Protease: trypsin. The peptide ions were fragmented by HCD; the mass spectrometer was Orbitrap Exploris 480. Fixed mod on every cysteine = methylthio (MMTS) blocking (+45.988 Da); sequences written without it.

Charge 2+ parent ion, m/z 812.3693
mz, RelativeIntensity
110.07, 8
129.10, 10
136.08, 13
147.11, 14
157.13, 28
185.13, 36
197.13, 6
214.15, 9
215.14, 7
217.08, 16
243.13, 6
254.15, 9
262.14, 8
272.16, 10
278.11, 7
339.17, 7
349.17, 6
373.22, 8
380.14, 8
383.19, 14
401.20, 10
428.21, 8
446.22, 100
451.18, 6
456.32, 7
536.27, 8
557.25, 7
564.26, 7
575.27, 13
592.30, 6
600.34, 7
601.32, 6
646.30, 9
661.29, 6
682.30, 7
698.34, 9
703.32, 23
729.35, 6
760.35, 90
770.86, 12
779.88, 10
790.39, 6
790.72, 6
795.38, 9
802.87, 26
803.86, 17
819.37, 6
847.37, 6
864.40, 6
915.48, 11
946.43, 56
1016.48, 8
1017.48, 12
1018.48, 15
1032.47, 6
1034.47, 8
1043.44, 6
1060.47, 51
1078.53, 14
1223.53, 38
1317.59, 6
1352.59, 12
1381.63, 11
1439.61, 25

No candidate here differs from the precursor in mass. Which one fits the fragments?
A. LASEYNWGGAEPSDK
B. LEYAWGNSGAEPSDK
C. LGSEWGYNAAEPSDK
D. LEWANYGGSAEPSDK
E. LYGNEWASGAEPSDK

The answer is A.

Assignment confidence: 0.99
Annotation:
y1 +K	147.11
y2 +D	262.14
y3 +S	349.17
y4 +P	446.22
y5 +E	575.27
y6 +A	646.30
y7 +G	703.32
y8 +G	760.35
y9 +W	946.43
y10 +N	1060.47
y11 +Y	1223.53
y12 +E	1352.59
y13 +S	1439.61
b2 +LA	185.13
b3 +S	272.16
b4 +E	401.20
b5 +Y	564.26
b7 +NW	864.40
y1-18	129.10
y4-18	428.21
y5-18	557.25
y10-17	1043.44
b3-18	254.15
b4-18	383.19
b6-17	661.29
b7-17	847.37
a2	157.13
a5	536.27
precursor-17^2+	803.86
internal SE	217.08
internal YN	278.11
internal SEY	380.14
internal ASEY	451.18
Y immonium	136.08